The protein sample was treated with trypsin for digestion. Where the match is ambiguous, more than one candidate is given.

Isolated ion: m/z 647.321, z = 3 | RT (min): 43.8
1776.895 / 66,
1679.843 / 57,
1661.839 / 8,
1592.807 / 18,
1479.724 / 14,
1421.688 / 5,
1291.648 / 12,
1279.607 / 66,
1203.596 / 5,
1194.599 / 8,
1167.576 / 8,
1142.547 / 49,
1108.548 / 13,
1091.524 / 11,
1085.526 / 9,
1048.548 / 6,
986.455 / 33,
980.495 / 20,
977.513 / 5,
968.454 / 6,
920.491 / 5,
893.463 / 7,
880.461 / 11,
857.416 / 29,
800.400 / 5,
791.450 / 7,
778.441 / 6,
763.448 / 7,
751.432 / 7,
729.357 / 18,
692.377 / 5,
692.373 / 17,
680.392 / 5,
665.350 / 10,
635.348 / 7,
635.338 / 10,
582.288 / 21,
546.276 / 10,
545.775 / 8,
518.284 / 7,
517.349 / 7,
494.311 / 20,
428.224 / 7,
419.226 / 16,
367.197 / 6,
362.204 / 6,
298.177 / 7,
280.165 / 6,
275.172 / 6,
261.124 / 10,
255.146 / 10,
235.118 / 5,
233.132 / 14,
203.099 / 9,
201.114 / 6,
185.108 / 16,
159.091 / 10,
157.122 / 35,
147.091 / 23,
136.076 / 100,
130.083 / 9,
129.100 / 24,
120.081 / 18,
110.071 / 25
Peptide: YPSLSIHGVEGAFYGSGAK - very high, 99%
Theoretical neutral mass: 1938.9476 Da; Share of listed intensity explained: 62%; Cleavages seen: 15 of 18; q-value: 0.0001; Neutral mass: 1938.941 Da; Residues the ladder does not order: S5-I6, G17-K19
Annotation:
immonium Y	136.076
y18	1776.895
y13	1279.607
y17	1679.843
y12	1142.547
y10	986.455
y9	857.416
immonium H	110.071
y6	582.288
y7	729.357
y16	1592.807
immonium F	120.081
y5	419.226
a2	233.132
y15	1479.724
b2	261.124
y11	1085.526
y17-H2O	1661.839
b8^2+	428.224
internal PSLSIH	635.348
internal PSL	298.177
y5-H2O^2+	201.114
y3	275.172
y4	362.204
y10-H2O	968.454
internal PSL-H2O	280.165
y8	800.400